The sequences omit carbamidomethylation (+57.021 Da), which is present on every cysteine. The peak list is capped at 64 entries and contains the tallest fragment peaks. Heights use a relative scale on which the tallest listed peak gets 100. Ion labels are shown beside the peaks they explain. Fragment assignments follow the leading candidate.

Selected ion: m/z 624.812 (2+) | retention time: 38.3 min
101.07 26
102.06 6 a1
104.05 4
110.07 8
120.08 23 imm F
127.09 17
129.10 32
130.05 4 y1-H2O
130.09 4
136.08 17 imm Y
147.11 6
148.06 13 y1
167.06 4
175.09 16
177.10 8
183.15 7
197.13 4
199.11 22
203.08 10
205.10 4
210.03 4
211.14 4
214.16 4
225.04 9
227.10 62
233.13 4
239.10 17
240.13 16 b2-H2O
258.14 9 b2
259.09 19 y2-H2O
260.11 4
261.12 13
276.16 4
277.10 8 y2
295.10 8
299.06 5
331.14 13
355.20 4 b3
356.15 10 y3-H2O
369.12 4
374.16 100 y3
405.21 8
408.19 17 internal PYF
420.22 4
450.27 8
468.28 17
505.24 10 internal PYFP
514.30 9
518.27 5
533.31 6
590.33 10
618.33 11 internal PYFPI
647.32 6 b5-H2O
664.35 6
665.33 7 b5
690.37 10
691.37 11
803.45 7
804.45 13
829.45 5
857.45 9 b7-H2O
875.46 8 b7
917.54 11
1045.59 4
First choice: EKPYFPIPEE
Estimated confidence: firm
Other possibilities: -
Molecular formula: C60H85N11O18; Matched intensity: 39%; Cleavages seen: 6 of 9; Protein match: Heterogeneous nuclear ribonucleoprotein U (HNRNPU, Q00839); Location: 463-472; Organism: Homo sapiens; Termini: one end was not made by the enzyme; Order not fixed by the main ion series: E1-K2, Y4-F5, P6-I7

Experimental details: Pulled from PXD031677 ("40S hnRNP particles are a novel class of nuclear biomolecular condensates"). The sample was sourced from Homo sapiens. Proteins were subjected to digestion with trypsin.